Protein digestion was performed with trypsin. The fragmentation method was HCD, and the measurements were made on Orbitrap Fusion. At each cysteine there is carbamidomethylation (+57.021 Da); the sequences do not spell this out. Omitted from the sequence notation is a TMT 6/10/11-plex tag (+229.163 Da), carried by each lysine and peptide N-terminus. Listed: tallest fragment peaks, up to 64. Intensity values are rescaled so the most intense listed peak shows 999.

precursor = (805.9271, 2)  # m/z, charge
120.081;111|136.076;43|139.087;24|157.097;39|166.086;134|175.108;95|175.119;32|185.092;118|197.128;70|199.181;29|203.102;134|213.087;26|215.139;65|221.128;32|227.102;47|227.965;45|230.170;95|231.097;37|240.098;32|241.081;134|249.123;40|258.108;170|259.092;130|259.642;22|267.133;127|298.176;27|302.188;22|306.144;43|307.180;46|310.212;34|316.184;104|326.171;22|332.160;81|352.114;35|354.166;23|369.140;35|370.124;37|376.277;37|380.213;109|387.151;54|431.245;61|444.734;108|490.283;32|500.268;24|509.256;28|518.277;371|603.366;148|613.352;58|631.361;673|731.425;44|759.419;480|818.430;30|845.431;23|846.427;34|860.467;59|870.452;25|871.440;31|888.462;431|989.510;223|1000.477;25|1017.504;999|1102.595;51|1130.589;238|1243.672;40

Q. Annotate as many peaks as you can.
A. 166.086 [y1 +F], 267.133 [y2 +T], 431.245 [b2 +SN], 518.277 [b3 +S], 631.361 [b4 +I], 759.419 [b5 +Q], 888.462 [b6 +E], 1017.504 [b7 +E], 1130.589 [b8 +L], 1243.672 [b9 +L], 249.123 [y2-18], 500.268 [b3-18], 613.352 [b4-18], 870.452 [b6-18], 871.440 [b6-17], 1000.477 [b7-17], 490.283 [a3], 603.366 [a4], 731.425 [a5], 860.467 [a6], 989.510 [a7], 1102.595 [a8], 175.108 [internal TT-28], 185.092 [internal TT-18], 197.128 [internal LT-18], 203.102 [internal TT], 215.139 [internal LT], 231.097 [internal EE-28], 240.098 [internal QE-18], 241.081 [internal EE-18], 258.108 [internal QE], 259.092 [internal EE], 298.176 [internal LTT-18], 316.184 [internal LTT], 369.140 [internal QEE-18], 387.151 [internal QEE], 120.081 [imm F], 230.170 [whole tag]

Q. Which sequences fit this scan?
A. SNSIQEELLTTF 99%

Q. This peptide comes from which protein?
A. Protein Obscurin (Obsc, A8DYP0), residues 4207 to 4218.

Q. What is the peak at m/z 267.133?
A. m/z 267.133 = y2; the last 2 residues (TF), charge 1+.

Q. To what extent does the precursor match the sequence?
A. Calc. m/z 805.9274, error -0.3 ppm.

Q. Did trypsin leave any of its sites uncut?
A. Zero missed sites.